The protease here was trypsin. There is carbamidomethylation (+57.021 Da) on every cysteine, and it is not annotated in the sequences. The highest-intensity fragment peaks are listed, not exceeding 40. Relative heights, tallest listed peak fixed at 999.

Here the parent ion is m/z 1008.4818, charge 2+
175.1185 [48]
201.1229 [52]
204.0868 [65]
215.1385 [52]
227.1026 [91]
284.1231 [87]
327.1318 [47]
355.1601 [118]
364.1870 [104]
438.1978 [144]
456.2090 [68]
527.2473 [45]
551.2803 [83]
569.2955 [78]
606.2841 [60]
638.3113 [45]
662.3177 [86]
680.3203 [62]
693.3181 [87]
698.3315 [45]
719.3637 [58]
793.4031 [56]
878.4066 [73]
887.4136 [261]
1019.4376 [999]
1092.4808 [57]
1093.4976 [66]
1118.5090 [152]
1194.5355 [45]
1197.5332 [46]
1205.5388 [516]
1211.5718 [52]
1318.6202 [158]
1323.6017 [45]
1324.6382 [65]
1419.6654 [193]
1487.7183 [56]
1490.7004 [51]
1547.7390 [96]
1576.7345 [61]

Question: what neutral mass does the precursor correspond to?
Neutral mass: 2014.949 Da; formula: (m/z − 1.00728) × 2.

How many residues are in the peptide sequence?
Length: 19 residues.

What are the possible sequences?
1. ELPEGATISVPNDSTNESR: secure, 99%

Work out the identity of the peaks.
y1	175.12
y5	606.28
y6	693.32
y9	1019.44
y10	1118.51
y11	1205.54
y12	1318.62
y13	1419.67
y14	1490.70
y15	1547.74
y17++	887.41
b7	698.33
y17-H2O++	878.41
b7-H2O	680.32
b8-H2O	793.40
a2	215.14
int. IS	201.12
int. PE	227.10
int. PEG	284.12
int. PND	327.13
int. PEGA	355.16
int. PEGAT	456.21
int. PEGATI	569.30

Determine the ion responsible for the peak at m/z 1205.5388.
The peak at m/z 1205.5388 is the ion y11, which here means the last 11 residues (SVPNDSTNESR), charge 1+.

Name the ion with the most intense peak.
At m/z 1019.4376 the ion is y9, which denotes the last 9 residues (PNDSTNESR), charge 1+.